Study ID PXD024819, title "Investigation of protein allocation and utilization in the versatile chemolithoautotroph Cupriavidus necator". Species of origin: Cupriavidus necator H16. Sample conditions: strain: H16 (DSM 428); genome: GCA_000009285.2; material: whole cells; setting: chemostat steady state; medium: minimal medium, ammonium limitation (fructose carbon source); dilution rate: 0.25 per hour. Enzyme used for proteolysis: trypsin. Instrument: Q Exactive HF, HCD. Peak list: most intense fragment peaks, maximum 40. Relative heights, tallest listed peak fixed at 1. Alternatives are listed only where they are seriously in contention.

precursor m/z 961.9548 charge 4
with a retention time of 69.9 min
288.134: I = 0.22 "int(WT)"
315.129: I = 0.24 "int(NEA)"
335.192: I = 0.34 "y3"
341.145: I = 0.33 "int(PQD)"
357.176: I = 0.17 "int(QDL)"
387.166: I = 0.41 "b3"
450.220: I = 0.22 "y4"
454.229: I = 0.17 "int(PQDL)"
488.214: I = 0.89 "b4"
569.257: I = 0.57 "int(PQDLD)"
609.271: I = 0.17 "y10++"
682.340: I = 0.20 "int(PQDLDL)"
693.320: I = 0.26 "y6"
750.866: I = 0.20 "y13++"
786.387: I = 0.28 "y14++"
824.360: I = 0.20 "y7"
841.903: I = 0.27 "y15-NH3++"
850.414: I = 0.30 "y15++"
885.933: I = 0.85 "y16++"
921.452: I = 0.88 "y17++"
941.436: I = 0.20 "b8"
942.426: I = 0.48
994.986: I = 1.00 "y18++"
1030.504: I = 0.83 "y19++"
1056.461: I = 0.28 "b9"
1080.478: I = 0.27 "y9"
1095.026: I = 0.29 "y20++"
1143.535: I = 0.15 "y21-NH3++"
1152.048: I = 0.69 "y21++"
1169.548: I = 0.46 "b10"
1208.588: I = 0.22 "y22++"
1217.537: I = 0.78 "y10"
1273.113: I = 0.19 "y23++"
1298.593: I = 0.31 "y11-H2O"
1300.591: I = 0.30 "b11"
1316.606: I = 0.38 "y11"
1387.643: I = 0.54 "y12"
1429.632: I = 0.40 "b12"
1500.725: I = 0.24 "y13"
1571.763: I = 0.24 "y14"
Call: AEWTPQDLDLMEINEAFAAQALAVHQQMGWDTSK
How sure: 99%
Mods: none; Mass error: +0.7 ppm; Intensity explained: 97%; Cleavages seen: 24 of 33; From protein: Acetyl-CoA acetyltransferase (phaA, P14611); Position in protein: 304-337; Order taken from the database: A1-W3, P5-L8, G29-W30, T32-K34